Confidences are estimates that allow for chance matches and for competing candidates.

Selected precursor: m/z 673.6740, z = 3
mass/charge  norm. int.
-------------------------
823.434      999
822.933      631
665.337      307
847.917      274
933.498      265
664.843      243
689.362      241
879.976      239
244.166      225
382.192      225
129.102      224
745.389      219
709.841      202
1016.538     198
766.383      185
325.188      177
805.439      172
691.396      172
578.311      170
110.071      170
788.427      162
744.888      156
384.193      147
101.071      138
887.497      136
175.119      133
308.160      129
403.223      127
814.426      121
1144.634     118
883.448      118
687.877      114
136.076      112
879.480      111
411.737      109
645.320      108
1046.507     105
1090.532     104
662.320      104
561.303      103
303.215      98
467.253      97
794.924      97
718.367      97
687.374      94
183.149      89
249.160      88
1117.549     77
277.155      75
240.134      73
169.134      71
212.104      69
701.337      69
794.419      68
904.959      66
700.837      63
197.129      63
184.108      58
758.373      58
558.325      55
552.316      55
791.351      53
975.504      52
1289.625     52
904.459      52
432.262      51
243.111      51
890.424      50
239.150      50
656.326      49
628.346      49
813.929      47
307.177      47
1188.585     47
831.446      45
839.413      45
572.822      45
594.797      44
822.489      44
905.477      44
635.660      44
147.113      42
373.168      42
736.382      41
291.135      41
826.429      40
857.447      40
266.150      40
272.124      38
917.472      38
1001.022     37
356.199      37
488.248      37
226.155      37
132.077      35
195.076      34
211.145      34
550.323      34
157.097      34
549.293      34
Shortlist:
* NPIYLETAAYGHMGKEPK (very strong, 99%)
Modified residues: none
Chemical formula: C91H139N23O27S
Backbone bonds with an ion: 15 of 17
Protein's organism: Cellulophaga lytica
Measured neutral mass: 2018.000 Da
Stretches of unproven order: G14-E16
What each peak is:
110.07: immonium H
129.10: y(1)-H2O
136.08: immonium Y
147.11: y(1)
184.11: a(2)
195.08: b(2)-NH3
212.10: b(2)
226.16: y(2)-H2O
244.17: y(2)
307.18: b(3)-H2O
308.16: b(3)-NH3
325.19: b(3)
488.25: b(4)
558.33: y(5)
594.80: y(11)^2
635.66: y(17)^3
645.32: y(12)^2
689.36: y(6)
700.84: y(13)-H2O^2
701.34: y(13)-H2O^2 isotope
709.84: y(13)^2
766.38: y(14)^2
826.43: y(7)
847.92: y(15)^2
883.45: y(8)
904.46: y(16)^2
904.96: y(16)^2 isotope
1046.51: y(9)
1117.55: y(10)
1188.59: y(11)
1289.63: y(12)
Another precursor seems to contribute: LMHPVINQIGVDTQKEVVQEEKR/4 at m/z 673.37, with y(1) 175.12, y(2) 303.22, b(3) 382.19, y(4) 561.30, b(5) 578.31, b(6) 691.40, y(6) 788.43, b(7) 805.44, y(7) 887.50, b(8) 933.50, y(8) 1016.54, y(9) 1144.63

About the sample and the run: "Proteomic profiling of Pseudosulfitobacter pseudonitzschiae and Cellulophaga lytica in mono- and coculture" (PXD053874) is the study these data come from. The study covers Cellulophaga lytica and Pseudosulfitobacter pseudonitzschiae. Recorded for this sample: material: cells from agar colonies; medium: RMAR agar (1.2% agar). Protease for the digest: trypsin. Instrument: Orbitrap Exploris 480, HCD.